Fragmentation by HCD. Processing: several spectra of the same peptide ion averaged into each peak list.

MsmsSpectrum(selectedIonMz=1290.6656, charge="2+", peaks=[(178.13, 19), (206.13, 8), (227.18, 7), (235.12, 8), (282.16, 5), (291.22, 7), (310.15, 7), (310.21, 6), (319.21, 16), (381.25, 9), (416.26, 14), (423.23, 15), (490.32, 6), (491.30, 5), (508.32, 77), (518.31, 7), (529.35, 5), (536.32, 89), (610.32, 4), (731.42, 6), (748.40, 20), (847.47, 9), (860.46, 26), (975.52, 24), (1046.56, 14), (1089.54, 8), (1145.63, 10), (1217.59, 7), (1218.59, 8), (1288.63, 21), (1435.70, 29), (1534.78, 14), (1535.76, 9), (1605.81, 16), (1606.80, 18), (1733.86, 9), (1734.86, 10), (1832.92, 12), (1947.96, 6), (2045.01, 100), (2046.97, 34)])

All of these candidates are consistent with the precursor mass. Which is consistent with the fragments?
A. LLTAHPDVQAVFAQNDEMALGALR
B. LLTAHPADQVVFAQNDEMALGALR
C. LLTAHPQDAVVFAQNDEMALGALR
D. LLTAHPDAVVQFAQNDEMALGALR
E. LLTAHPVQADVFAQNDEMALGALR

A, LLTAHPDVQAVFAQNDEMALGALR. Matched b and y ion counts: 20 for A, 17 for B, 17 for C, 17 for D and 17 for E.

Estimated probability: 99%
What each peak is: 227.18 [b2+], 235.12 [internal HP], 310.15 [internal TAH], 310.21 [b3-H2O+], 381.25 [b4-H2O+], 416.26 [y4+], 423.23 [internal LTAH], 508.32 [a5+], 518.31 [b5-H2O+], 529.35 [y5+], 536.32 [b5+], 610.32 [internal PDVQAV], 731.42 [y7+], 748.40 [b7+], 847.47 [b8+], 860.46 [y8+], 975.52 [b9+], 1046.56 [b10+], 1089.54 [y10+], 1145.63 [b11+], 1217.59 [y11+], 1218.59 [y11+ 13C], 1288.63 [y12+], 1435.70 [y13+], 1534.78 [y14+], 1535.76 [y14+ 13C], 1733.86 [y16+], 1734.86 [y16+ 13C], 1832.92 [y17+], 1947.96 [y18+], 2045.01 [y19+]